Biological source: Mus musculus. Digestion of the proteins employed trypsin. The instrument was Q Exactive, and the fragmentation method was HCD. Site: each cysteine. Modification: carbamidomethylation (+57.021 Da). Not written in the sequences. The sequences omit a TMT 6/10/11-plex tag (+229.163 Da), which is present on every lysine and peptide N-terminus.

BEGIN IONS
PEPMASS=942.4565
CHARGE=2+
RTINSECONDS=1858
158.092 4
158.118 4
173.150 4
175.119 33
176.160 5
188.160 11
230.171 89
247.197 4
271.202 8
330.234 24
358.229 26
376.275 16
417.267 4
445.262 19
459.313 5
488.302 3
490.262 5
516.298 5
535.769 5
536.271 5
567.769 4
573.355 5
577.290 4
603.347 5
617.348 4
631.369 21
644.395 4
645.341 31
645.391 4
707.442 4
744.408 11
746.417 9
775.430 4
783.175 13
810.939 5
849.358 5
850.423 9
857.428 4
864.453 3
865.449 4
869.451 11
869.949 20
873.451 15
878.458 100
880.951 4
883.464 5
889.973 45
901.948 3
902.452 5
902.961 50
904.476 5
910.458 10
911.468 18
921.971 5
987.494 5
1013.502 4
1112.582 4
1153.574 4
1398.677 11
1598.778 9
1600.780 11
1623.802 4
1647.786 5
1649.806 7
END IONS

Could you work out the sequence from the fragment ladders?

At charge 2+, a precursor m/z of 942.4565 gives a neutral mass of 1882.898 Da.

y ladder as read from the C-terminus, with water plus a proton (19.018) as the base:
y1 175.119: +156.101 = R
y? 490.262: +315.143 = a stretch that the mass alone does not identify
y? 603.347: +113.085 = L/I
Spacing between the final y ion and MH+: 1280.56 = a stretch that the mass alone does not identify

b ladder (N-terminus first), start = proton (1.007):
b1 358.229: +357.222 = Q with the terminal +229.16
b2 445.262: +87.033 = S
b3 516.298: +71.036 = A
b4 645.341: +129.043 = E
b5 744.408: +99.067 = V
b6 873.451: +129.043 = E
b7 987.494: +114.043 = N

b 987.494 plus y 603.347 differs from the neutral mass plus two protons by 294.07 = tentatively M(+15.99) + M(+15.99)

So far the sequence reads QSAEVEN{294.07}L{315.143}R, with masses in place of the unread parts. Leu and Ile weigh the same, so both are written L.

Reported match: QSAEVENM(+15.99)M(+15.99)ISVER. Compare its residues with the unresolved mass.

- M(+15.99)M(+15.99): calculated 294.071, observed 294.07
- SVE: calculated 315.143, observed 315.143
Peptide mass: 1882.897 Da (calculated).

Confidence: almost certain
Peak identities: whole tag 230.171 | y1 175.119 | b4 645.341 | b1 358.229 | a1 330.234 | b2 445.262 | b6 873.451 | b5 744.408 | p-CH4SO 2+ 910.458 | y5 603.347 | b7 987.494 | y4 490.262 | b3 516.298 | a2 417.267 | a4 617.348 | y1-NH3 158.092 | a3 488.302